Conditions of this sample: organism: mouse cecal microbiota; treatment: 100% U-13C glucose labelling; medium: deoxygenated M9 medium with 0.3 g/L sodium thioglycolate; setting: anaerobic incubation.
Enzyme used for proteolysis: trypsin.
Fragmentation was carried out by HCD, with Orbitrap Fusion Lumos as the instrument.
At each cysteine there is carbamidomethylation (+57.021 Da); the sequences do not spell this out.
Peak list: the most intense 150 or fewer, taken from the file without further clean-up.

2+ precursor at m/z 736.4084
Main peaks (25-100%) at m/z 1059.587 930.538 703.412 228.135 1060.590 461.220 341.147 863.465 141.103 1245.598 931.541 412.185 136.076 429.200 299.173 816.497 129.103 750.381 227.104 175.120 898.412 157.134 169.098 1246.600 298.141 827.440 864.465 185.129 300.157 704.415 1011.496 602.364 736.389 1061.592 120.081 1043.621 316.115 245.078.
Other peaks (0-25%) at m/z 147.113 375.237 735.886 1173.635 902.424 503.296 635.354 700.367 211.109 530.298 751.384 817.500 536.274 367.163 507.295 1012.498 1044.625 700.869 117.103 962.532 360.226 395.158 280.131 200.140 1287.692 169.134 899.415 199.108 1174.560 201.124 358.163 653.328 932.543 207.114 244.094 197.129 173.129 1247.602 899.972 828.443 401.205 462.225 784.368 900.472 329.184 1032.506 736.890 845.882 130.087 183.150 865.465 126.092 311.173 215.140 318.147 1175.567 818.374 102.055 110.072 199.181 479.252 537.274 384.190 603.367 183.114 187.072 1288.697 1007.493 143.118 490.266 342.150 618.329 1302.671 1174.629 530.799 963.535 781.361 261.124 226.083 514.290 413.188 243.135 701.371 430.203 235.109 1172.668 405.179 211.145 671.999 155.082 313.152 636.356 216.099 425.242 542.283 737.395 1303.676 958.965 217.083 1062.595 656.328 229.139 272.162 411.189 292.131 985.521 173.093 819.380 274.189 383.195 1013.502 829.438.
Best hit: IADELNLTVQTVR
Certainty: firm
PTMs: none; Calculated mass: 1470.8042 Da; Error: -1.3 ppm; Backbone bonds with an ion: 11 of 12; Stretches of unproven order: I1-A2
Assigned peaks:
mz,ion
175.12,y1
274.19,y2
375.24,y3
503.30,y4
602.36,y5
703.41,y6
816.50,y7
930.54,y8
1043.62,y9
1172.67,y10
1287.69,y11
185.13,b2
300.16,b3
429.20,b4
542.28,b5
656.33,b6
411.19,b4-H2O
157.13,a2
272.16,a3
401.21,a4
514.29,a5
311.17,int NLT-H2O
316.12,int ADE
329.18,int NLT
358.16,int DEL
102.06,E immonium
430.20,b4 isotope
603.37,y5 isotope
704.42,y6 isotope
817.50,y7 isotope
931.54,y8 isotope
932.54,y8 2nd isotope
1044.63,y9 isotope
1288.70,y11 isotope